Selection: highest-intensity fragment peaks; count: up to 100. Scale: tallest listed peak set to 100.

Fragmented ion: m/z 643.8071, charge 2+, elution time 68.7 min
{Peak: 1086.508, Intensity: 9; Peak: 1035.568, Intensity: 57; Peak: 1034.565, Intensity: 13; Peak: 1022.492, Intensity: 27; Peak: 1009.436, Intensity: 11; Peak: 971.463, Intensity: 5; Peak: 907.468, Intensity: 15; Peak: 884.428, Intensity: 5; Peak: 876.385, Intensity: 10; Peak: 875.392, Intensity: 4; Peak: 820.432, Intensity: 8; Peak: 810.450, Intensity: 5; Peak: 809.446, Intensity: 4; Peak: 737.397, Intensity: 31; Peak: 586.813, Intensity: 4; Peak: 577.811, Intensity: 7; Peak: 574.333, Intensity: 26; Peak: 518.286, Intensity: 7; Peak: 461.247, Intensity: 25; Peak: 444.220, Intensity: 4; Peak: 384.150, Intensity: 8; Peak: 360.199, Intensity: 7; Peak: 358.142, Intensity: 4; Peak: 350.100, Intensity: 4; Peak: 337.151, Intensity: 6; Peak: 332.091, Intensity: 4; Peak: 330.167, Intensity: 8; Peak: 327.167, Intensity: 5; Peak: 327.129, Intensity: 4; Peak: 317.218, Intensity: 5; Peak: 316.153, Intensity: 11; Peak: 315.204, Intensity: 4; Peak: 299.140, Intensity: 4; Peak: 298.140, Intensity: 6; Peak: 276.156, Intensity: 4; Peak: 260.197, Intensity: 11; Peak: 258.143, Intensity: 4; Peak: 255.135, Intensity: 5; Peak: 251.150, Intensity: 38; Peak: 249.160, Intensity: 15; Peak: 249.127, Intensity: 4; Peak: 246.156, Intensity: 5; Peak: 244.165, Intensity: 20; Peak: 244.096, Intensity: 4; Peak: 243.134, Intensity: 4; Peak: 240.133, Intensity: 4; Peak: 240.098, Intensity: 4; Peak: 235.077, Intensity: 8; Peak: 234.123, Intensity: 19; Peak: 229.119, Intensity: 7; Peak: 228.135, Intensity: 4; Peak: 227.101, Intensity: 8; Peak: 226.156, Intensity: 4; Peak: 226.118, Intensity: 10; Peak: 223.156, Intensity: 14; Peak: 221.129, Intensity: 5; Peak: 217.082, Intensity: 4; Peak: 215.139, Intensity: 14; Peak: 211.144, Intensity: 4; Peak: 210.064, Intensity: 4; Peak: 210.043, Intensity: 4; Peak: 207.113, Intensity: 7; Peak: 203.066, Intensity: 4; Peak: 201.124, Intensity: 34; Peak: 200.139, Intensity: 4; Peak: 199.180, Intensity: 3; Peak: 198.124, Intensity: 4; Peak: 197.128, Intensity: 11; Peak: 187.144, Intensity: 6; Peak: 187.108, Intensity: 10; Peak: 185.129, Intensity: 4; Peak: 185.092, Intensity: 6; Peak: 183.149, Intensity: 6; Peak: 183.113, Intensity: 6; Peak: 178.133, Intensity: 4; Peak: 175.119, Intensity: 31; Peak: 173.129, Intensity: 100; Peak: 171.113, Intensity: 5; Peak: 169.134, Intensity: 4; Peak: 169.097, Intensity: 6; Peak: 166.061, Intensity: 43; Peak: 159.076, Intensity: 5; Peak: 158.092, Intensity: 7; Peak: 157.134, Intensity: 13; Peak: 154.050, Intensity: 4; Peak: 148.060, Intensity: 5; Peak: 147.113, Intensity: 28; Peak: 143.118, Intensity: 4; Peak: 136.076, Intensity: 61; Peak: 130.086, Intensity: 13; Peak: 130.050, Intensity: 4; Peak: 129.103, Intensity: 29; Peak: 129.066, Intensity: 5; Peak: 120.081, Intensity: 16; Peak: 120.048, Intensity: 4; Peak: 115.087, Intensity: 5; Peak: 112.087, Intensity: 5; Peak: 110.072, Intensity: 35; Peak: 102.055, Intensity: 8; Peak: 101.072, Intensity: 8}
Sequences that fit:
1. SLDSM(ox)YLTNAR (confidence 99%)
Elemental formula: C53H87N15O20S; Calculated mass: 1285.5973 Da; Mass error: +1.9 ppm; Intensity explained: 37%; Backbone bonds with an ion: 9 of 10; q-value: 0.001; Protein match: Putative serine protease K12H4.7 (K12H4.7, P34528); Protein's organism: Caenorhabditis elegans; Neutral mass: 1285.600 Da; Termini: one end was not made by the enzyme; Residues whose order the peaks leave open: S1-L2
Ions assigned: 112.087 is imm. R-NH3; 136.076 is imm. Y; 158.092 is y1-NH3; 173.129 is a2; 175.119 is y1; 183.113 is b2-H2O; 201.124 is b2; 246.156 is y2; 298.140 is b3-H2O; 316.153 is b3; 332.091 is internal DSM(ox)-H2O; 350.100 is internal DSM(ox); 360.199 is y3; 444.220 is y4-NH3; 461.247 is y4; 574.333 is y5; 737.397 is y6; 820.432 is y7-CH4SO; 884.428 is y7; 907.468 is y8-CH4SO; 971.463 is y8; 1022.492 is y9-CH4SO

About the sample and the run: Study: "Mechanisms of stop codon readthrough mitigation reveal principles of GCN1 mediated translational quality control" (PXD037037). The study's record names Caenorhabditis elegans and Homo sapiens. Digested with trypsin. Spectra were recorded on Q Exactive HF using HCD fragmentation.